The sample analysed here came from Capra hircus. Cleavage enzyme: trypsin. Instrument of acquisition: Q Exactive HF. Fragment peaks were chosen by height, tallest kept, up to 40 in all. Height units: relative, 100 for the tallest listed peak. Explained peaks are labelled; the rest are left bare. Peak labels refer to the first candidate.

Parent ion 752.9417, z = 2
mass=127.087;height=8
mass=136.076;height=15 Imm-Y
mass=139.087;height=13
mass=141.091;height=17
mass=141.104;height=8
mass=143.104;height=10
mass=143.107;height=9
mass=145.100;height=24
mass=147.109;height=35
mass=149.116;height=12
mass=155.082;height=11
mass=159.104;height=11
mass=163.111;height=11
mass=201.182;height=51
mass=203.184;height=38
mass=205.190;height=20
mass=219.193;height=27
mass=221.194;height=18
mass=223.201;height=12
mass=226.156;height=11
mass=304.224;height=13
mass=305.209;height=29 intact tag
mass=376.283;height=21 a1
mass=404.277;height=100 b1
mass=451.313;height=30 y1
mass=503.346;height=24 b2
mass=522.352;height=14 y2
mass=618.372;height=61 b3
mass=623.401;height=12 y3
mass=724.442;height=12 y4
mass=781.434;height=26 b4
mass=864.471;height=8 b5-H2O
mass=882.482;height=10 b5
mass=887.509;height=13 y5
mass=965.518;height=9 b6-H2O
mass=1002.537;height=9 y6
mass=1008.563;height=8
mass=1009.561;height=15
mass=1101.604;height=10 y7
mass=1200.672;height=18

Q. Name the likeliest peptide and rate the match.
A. {"(itraq8)-VVDYTTAK(itraq8)": "near certain, 99%"}

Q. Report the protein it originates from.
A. small monomeric GTPase (RAB1A, A0A452EJN1), residues 134 to 141.